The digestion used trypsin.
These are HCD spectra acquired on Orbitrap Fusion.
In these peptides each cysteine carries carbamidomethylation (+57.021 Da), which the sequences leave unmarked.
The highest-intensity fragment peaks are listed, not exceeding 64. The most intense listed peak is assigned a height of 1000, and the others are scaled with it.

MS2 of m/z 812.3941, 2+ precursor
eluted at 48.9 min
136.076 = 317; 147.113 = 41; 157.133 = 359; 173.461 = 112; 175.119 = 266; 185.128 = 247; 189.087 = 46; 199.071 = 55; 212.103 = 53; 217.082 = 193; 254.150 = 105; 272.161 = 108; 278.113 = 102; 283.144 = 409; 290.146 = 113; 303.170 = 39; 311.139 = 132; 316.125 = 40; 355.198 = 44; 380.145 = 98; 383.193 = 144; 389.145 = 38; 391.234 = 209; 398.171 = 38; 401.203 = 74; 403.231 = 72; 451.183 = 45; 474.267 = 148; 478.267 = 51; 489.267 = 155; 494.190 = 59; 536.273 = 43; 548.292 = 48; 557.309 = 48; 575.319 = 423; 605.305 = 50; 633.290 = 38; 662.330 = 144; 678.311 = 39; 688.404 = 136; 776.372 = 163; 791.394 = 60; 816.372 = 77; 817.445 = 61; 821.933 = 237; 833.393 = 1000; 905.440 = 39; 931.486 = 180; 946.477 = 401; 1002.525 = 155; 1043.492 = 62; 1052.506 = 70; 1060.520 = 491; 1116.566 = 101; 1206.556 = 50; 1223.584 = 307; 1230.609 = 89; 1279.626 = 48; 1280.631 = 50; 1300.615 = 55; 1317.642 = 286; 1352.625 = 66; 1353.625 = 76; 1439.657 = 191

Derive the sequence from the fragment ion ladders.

Precursor m/z 812.3941, charge 2+, neutral mass 1622.774 Da.

y series | from C-terminus | start H2O + H+ (19.018):
y1 175.119: +156.101 = R
y2 290.146: +115.027 = D
y3 403.231: +113.085 = L/I
y4 474.267: +71.036 = A
y5 605.305: +131.038 = M
y6 662.330: +57.025 = G
y7 776.372: +114.042 = N
y8 833.393: +57.021 = G
y9 946.477: +113.084 = L/I
y10 1060.520: +114.043 = N
y11 1223.584: +163.064 = Y
y12 1352.625: +129.041 = E
y13 1439.657: +87.032 = S
End of the y ladder to MH+: 184.12 = a gap that may be A + L/I (this step gives no order)

b series, N-terminal end first, starting from the mass of a proton (1.007):
b2 185.128: +184.121 = a gap that may be A + L/I (this step gives no order)
b3 272.161: +87.033 = S
b4 401.203: +129.042 = E
b6 678.311: +277.108 = a gap that may be N + Y (this step gives no order)
b7 791.394: +113.083 = L/I

That gives (184.121 Da)SEYNLGNGMALDR; these steps do not settle the rest. I and L are not distinguished.

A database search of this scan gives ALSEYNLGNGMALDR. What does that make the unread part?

AL accounts for the 184.121 gap (calc. 184.121).
Peptide mass: 1622.772 Da (calculated).

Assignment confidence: 0.99
Peak annotations: 175.119 y1, 290.146 y2, 403.231 y3, 474.267 y4, 605.305 y5, 662.330 y6, 776.372 y7, 833.393 y8, 946.477 y9, 1060.520 y10, 1223.584 y11, 1352.625 y12, 1439.657 y13, 185.128 b2, 272.161 b3, 401.203 b4, 678.311 b6, 791.394 b7, 816.372 y8-NH3, 1043.492 y10-NH3, 1206.556 y11-NH3, 254.150 b3-H2O, 383.193 b4-H2O, 157.133 a2, 189.087 internal SE-CO, 199.071 internal SE-H2O, 217.082 internal SE, 278.113 internal YN, 380.145 internal SEY, 494.190 internal SEYN, 136.076 Y immonium, 1353.625 y12+i